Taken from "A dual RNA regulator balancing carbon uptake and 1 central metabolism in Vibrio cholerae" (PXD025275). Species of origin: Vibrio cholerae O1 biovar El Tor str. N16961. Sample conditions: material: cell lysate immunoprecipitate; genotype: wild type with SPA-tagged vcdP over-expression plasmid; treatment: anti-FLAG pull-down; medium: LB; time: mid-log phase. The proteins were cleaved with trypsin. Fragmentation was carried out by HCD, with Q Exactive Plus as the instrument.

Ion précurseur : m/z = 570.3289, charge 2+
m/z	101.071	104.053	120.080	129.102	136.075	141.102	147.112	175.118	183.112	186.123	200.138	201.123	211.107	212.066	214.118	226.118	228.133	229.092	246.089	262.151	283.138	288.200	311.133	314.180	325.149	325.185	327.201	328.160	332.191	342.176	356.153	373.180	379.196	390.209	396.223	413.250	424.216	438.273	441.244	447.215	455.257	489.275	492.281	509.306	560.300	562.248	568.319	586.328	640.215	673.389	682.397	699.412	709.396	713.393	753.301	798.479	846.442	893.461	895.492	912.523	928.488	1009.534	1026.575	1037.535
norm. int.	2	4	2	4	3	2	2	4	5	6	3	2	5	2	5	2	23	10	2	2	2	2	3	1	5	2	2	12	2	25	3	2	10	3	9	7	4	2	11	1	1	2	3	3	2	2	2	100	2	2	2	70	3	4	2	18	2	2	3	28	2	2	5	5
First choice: INNVLPVQSR
Certainty: secure
PTMs: none
Formula: C49H86N16O15
Explained intensity: 78%
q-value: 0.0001
Protein: Ribosomal RNA small subunit methyltransferase G (rsmG, Q9KNG5)
Organism: Vibrio cholerae
Measured neutral mass: 1138.643 Da
Order not shown by the fragments: I1-N2
Ion assignments:
m/z 175.118: y1
m/z 262.151: y2
m/z 390.209: y3
m/z 489.275: y4
m/z 586.328: y5
m/z 699.412: y6
m/z 798.479: y7
m/z 912.523: y8
m/z 228.133: b2
m/z 342.176: b3
m/z 441.244: b4
m/z 373.180: y3-NH3
m/z 568.319: y5-H2O
m/z 895.492: y8-NH3
m/z 1009.534: y9-NH3
m/z 211.107: b2-NH3
m/z 325.149: b3-NH3
m/z 424.216: b4-NH3
m/z 200.138: a2
m/z 314.180: a3
m/z 413.250: a4
m/z 186.123: internal NV-CO
m/z 214.118: internal NV
m/z 229.092: internal NN
m/z 325.185: internal PVQ
m/z 327.201: internal NVL
m/z 328.160: internal NNV
m/z 101.071: imm(Q)